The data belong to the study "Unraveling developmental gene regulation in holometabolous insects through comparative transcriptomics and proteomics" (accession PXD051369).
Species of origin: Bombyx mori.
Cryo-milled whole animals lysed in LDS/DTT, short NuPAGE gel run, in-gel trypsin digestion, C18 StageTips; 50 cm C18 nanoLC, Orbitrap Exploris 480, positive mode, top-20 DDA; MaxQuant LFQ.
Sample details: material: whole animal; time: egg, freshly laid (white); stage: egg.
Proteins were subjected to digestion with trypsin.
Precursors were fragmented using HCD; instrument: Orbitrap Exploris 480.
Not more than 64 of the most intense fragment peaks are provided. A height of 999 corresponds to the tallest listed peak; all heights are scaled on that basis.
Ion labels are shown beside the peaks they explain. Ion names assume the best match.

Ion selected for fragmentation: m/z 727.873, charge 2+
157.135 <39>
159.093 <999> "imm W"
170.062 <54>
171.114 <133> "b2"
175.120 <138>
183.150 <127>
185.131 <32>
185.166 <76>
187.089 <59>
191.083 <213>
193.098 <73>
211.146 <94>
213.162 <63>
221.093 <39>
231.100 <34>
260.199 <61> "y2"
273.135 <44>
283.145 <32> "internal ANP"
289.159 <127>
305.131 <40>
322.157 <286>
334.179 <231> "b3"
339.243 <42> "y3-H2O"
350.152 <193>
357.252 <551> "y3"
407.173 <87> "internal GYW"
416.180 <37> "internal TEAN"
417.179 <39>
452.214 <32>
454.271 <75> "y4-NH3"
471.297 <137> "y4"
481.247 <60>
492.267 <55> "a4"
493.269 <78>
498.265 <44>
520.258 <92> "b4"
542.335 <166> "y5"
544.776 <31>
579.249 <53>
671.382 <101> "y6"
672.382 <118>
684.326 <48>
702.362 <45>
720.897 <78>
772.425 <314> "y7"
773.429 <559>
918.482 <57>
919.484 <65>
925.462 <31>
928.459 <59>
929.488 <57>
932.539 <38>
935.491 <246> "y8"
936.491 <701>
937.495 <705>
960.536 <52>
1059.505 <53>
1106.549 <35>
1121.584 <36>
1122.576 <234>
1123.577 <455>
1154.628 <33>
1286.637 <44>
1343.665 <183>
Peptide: LGYWYTEANPLK 99%
Molecular formula: C70H99N15O19
Explained intensity: 37%
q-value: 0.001
Measured neutral mass: 1453.731 Da
Peptide ends: one end was not made by the enzyme
Order not fixed by the main ion series: L1-G2, L11-K12